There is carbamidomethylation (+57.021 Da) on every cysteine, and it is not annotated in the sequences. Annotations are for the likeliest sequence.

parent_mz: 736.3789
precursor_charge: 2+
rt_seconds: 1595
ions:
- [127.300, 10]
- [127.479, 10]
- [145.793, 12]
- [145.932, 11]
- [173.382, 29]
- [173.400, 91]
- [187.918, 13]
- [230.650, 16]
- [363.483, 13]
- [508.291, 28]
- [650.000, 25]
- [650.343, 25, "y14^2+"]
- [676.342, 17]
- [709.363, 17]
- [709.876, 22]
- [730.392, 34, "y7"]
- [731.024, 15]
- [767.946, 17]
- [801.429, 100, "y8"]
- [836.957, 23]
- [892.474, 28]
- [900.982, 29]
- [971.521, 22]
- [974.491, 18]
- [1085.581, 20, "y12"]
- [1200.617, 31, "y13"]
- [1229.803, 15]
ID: ATVDGGGIAGQADAIR, probability 90%
Calculated monoisotopic mass: 1470.7427 Da
Mass error: +0.4 ppm
Backbone bonds with an ion: 5 of 15
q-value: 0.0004
Source protein: Small ribosomal subunit protein uS9 (rpsI, A0A0D8FYR6)
Taxon: Ferrimicrobium acidiphilum
Neutral mass: 1470.743 Da
Termini: one end was not made by the enzyme
Residues the ladder does not order: A1-T2, G5-I8, G10-R16

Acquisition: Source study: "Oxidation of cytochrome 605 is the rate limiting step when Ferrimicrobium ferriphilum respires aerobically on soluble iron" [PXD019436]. The sample derives from Ferrimicrobium acidiphilum DSM 19497. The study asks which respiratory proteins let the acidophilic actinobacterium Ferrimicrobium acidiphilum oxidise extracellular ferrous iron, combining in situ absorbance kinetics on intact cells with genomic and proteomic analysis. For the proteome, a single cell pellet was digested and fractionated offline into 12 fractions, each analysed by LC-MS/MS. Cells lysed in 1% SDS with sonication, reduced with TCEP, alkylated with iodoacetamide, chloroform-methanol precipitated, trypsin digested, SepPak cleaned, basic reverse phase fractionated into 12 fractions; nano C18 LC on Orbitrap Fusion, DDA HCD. Sample details: run type: fraction series; strain: DSM 19497; material: cells; fraction: basic reverse phase fraction 05. Digestion of the proteins employed trypsin. How were the spectra acquired? On Orbitrap Fusion, using HCD.